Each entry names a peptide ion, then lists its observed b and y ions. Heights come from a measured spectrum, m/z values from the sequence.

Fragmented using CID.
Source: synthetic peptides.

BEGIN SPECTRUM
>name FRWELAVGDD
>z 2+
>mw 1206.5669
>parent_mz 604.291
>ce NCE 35
mass,I(rel),label
959.510,0.06,b8
902.488,0.49,b7
803.420,0.23,b6
732.383,0.17,b5
718.325,0.02,y7
619.299,0.04,b4
589.283,0.15,y6
537.772,1.00,b9^2
530.757,0.11,y9^2
490.256,0.06,b3
480.259,0.11,b8^2
476.199,0.17,y5
451.748,0.02,b7^2
405.162,0.17,y4
306.093,0.23,y3
249.072,0.04,y2
END SPECTRUM

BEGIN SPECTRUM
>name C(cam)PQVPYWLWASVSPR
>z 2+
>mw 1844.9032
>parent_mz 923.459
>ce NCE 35
mass,I(rel),label
1588.827,0.01,y13
1487.714,0.02,b12
1460.769,0.05,y12
1361.700,1.00,y11
1301.614,0.02,b10
1264.647,0.02,y10
1230.576,0.02,b9
1101.584,0.04,y9
1044.497,0.04,b8
915.505,0.05,y8
843.444,0.01,y14^2
802.421,0.09,y7
794.917,0.02,y13^2
745.334,0.02,b6
681.354,0.04,y11^2
616.341,0.05,y6
545.304,0.04,y5
485.218,0.22,b4
386.149,0.10,b3
359.204,0.04,y3
END SPECTRUM

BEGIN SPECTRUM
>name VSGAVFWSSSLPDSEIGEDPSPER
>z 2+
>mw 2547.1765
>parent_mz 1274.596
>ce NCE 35
mass,I(rel),label
1987.888,0.04,y18
1963.892,0.07,b19
1848.865,0.04,b18
1801.809,0.11,y17
1714.777,0.08,y16
1662.801,0.04,b16
1627.745,0.10,y15
1549.717,0.02,b15
1540.713,0.12,y14
1427.629,1.00,y13
1333.642,0.02,b13
1330.576,0.02,y12
1218.615,0.02,b12
1215.549,0.08,y11
1181.545,0.02,y22^2
1128.517,0.03,y10
1121.563,0.17,b11
1067.982,0.04,y19^2
1008.479,0.02,b10
999.474,0.09,y9
994.448,0.02,y18^2
921.446,0.02,b9
886.390,0.22,y8
834.414,0.02,b8
829.369,0.02,y7
747.382,0.05,b7
700.326,0.09,y6
585.299,0.32,y5
561.303,0.02,b6
401.214,0.02,y3
END SPECTRUM

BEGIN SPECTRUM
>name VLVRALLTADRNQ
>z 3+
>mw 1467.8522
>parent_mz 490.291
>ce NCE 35
mass,I(rel),label
866.582,0.10,b8
817.416,0.10,y7
765.535,0.29,b7
704.332,1.00,y6
685.399,0.14,y12^2
661.899,0.31,b12^2
652.450,0.17,b6
628.857,0.41,y11^2
604.877,0.12,b11^2
603.284,0.36,y5
579.323,0.03,y10^2
539.366,0.03,b5
532.247,0.62,y4
526.827,0.05,b10^2
501.272,0.02,y9^2
469.313,0.45,b9^2
468.329,0.09,b4
433.795,0.36,b8^2
417.220,0.07,y3
409.212,0.36,y7^2
383.271,0.28,b7^2
352.670,0.52,y6^2
326.729,0.14,b6^2
302.146,0.12,y5^2
261.119,0.03,y2
213.160,0.09,b2
147.076,0.02,y1
END SPECTRUM

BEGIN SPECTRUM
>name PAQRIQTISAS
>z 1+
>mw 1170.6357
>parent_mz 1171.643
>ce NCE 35
mass,I(rel),label
1074.590,0.07,y10
1066.600,1.00,b10
1003.553,0.11,y9
995.563,0.19,b9
908.531,0.14,b8
875.495,0.15,y8
795.447,0.08,b7
719.393,0.03,y7
694.399,0.10,b6
566.341,0.11,b5
478.251,0.02,y5
453.257,0.15,b4
END SPECTRUM

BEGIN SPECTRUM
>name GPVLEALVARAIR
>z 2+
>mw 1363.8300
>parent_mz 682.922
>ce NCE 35
mass,I(rel),label
1210.763,0.03,y11
1190.726,1.00,b12
1111.695,0.06,y10
1077.641,0.20,b11
1006.604,0.23,b10
998.611,0.15,y9
869.568,0.29,y8
850.503,0.06,b9
798.531,0.15,y7
779.466,0.10,b8
654.411,0.22,y12^2
605.885,0.17,y11^2
595.866,0.03,b12^2
586.378,0.14,y5
567.314,0.20,b6
556.351,0.29,y10^2
539.324,0.11,b11^2
515.341,0.06,y4
503.806,0.09,b10^2
499.809,0.06,y9^2
496.277,0.09,b5
435.288,0.61,y8^2
399.769,0.05,y7^2
367.234,0.07,b4
359.240,0.23,y3
343.227,0.03,y6^2
288.203,0.06,y2
254.150,0.12,b3
END SPECTRUM

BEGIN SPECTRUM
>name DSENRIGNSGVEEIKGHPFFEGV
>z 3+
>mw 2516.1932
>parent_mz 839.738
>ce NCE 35
mass,I(rel),label
1500.693,0.07,b14
1388.684,0.06,y12
1387.608,0.08,b13
1259.642,0.06,y11
1258.566,0.06,b12
1200.564,0.03,b22^2
1172.054,0.07,b21^2
1158.074,0.01,y21^2
1130.599,0.08,y10
1129.523,0.10,b11
1107.532,0.23,b20^2
1093.553,0.03,y20^2
1036.532,0.02,y19^2
1033.998,0.47,b19^2
1030.455,0.09,b10
1017.515,0.11,y9
973.433,0.04,b9
960.464,0.05,b18^2
958.481,0.02,y18^2
911.938,1.00,b17^2
901.939,0.02,y17^2
889.420,0.16,y8
886.401,0.06,b8
873.428,0.01,y16^2
843.408,0.05,b16^2
816.407,0.03,y15^2
814.897,0.05,b15^2
772.358,0.17,b7
750.850,0.04,b14^2
744.380,0.03,y13^2
715.337,0.12,b6
695.340,0.35,y6
694.308,0.11,b13^2
630.325,0.06,y11^2
602.253,0.06,b5
598.287,0.03,y5
565.803,0.05,y10^2
515.731,0.02,b10^2
509.261,0.01,y9^2
487.220,0.02,b9^2
451.219,0.05,y4
END SPECTRUM

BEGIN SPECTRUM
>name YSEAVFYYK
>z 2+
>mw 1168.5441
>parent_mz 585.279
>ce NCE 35
mass,I(rel),label
1023.446,0.05,b8
1006.488,0.27,y8
919.456,1.00,y7
860.383,0.06,b7
790.413,0.58,y6
719.376,0.50,y5
697.319,0.09,b6
620.308,0.80,y4
550.251,0.24,b5
503.748,0.03,y8^2
473.239,0.24,y3
460.232,0.02,y7^2
451.182,0.23,b4
380.145,0.07,b3
310.176,0.12,y2
251.103,0.29,b2
END SPECTRUM

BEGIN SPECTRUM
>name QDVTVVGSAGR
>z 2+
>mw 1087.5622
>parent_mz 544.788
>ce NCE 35
mass,I(rel),label
960.511,0.02,y10
914.458,0.02,b10
857.436,0.02,b9
845.484,0.16,y9
786.399,0.03,b8
746.416,0.34,y8
699.367,0.03,b7
645.368,0.20,y7
642.346,0.14,b6
480.759,0.07,y10^2
447.231,1.00,y5
444.209,0.07,b4
423.246,0.01,y9^2
390.210,0.15,y4
373.711,0.04,y8^2
343.161,0.20,b3
303.178,0.12,y3
244.093,0.10,b2
232.140,0.04,y2
175.119,0.04,y1
END SPECTRUM

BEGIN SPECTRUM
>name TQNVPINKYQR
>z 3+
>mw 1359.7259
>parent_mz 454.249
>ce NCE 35
mass,I(rel),label
918.516,0.02,y7
708.379,0.02,y5
630.346,0.05,y10^2
594.336,0.02,y4
566.317,1.00,y9^2
509.296,0.10,y8^2
466.241,0.03,y3
459.761,0.09,y7^2
448.253,0.15,b8^2
443.225,0.24,b4
411.235,0.02,y6^2
354.693,0.01,y5^2
344.156,0.02,b3
303.178,0.01,y2
230.114,0.15,b2
END SPECTRUM

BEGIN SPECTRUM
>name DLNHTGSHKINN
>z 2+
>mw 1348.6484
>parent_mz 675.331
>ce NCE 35
mass,I(rel),label
1103.559,0.07,b10
1007.502,0.09,y9
990.475,0.27,b9
870.443,0.28,y8
862.380,0.13,b8
769.395,0.24,y7
725.321,0.09,b7
712.374,0.03,y6
638.289,0.08,b6
625.342,0.15,y5
617.818,0.59,y11^2
609.305,1.00,b11^2
581.268,0.24,b5
561.276,0.27,y10^2
552.283,0.63,b10^2
504.254,0.16,y9^2
495.741,0.24,b9^2
488.283,0.13,y4
480.220,0.08,b4
435.725,0.04,y8^2
360.188,0.04,y3
343.161,0.05,b3
247.104,0.04,y2
END SPECTRUM

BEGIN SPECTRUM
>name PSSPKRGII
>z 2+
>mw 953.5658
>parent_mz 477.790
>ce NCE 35
mass,I(rel),label
857.520,0.19,y8
823.478,0.04,b8
770.488,0.41,y7
710.394,0.02,b7
683.456,0.78,y6
653.373,0.03,b6
586.404,0.04,y5
497.272,0.02,b5
458.309,0.07,y4
429.264,0.52,y8^2
412.243,1.00,b8^2
385.748,0.97,y7^2
369.177,0.05,b4
355.701,0.04,b7^2
342.232,0.13,y6^2
327.190,0.04,b6^2
293.705,0.02,y5^2
272.124,0.12,b3
185.092,0.12,b2
END SPECTRUM

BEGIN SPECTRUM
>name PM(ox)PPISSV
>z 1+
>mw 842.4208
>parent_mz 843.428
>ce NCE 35
mass,I(rel),label
726.349,0.03,b7
639.317,0.02,b6
599.340,1.00,y6
552.285,0.03,b5
502.287,0.02,y5
END SPECTRUM

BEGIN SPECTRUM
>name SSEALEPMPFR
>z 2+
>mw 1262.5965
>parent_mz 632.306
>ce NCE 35
mass,I(rel),label
1089.492,0.04,b10
960.497,0.05,y8
889.460,0.16,y7
845.371,0.14,b8
776.376,0.51,y6
714.330,0.01,b7
647.333,1.00,y5
617.278,0.52,b6
588.790,0.06,y10^2
550.281,0.01,y4
545.273,0.04,y9^2
488.235,0.20,b5
419.240,0.17,y3
388.692,0.03,y6^2
375.151,0.08,b4
304.114,0.02,b3
END SPECTRUM